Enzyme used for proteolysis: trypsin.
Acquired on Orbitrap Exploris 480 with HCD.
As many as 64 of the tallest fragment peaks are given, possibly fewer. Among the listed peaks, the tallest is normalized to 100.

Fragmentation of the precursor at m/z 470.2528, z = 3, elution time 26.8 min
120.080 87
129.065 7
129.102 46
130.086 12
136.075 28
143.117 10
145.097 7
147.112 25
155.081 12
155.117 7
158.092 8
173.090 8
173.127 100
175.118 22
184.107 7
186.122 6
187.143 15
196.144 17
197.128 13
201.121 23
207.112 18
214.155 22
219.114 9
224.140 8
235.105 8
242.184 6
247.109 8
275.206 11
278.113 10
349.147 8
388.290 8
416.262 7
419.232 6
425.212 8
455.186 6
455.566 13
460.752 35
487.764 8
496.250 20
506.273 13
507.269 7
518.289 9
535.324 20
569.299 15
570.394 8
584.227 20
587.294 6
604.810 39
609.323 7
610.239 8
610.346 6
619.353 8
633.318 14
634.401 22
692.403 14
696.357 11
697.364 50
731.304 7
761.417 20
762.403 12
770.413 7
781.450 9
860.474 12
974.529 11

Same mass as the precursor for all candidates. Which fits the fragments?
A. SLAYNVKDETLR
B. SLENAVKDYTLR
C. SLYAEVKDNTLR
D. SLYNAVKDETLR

Answer: A
Matched ions (b and y): 10 for A, 3 for B, 5 for C and 7 for D.

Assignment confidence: 0.99
Fragment matches: 136.08: immonium Y, 158.09: y1-NH3, 173.13: a2, 175.12: y1, 186.12: y3-H2O++, 201.12: b2, 349.15: internal AYN, 487.76: y8++, 518.29: y4, 569.30: y9++, 604.81: y10++, 633.32: y5, 761.42: y6, 860.47: y7, 974.53: y8